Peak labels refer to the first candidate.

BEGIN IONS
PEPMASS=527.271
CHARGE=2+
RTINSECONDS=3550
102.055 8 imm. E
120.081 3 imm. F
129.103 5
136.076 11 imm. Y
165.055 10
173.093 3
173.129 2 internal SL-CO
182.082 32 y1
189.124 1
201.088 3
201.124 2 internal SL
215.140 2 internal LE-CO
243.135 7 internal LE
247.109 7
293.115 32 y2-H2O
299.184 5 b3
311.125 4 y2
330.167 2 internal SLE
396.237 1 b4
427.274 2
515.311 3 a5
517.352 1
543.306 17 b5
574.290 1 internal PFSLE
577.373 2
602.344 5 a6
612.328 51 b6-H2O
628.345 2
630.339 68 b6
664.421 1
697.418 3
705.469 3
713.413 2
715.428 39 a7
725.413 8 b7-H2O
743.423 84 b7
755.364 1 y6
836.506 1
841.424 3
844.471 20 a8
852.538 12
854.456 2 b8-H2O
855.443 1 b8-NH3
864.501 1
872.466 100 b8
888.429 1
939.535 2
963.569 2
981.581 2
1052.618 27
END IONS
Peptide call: RAAPFSLEY
Estimated probability: 0.99
Molecular formula: C49H72N12O14
Protein: Inorganic pyrophosphatase (PPA1, Q15181)
Measured neutral mass: 1052.527 Da
Order taken from the database: R1-A3
Another precursor seems to contribute: AEFKKIFGL (2+), giving y2 189.124, b2 201.088, y5 577.373, y6 705.469, y7 852.538, b7 864.501, y8 981.581

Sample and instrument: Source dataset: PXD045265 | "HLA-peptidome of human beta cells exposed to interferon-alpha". Sample organism: Homo sapiens. Immunopeptidomics of the human ECN90 beta-cell line, resting or exposed to interferon-alpha, to see how the cytokine changes the HLA class I peptide repertoire. Only interferon-alpha-treated runs are present in this subset, with biological replicates split into odd and even HPLC fractions. No enzymatic digestion preceded the measurement of these peptides. What were the spectra measured on? Q Exactive HF.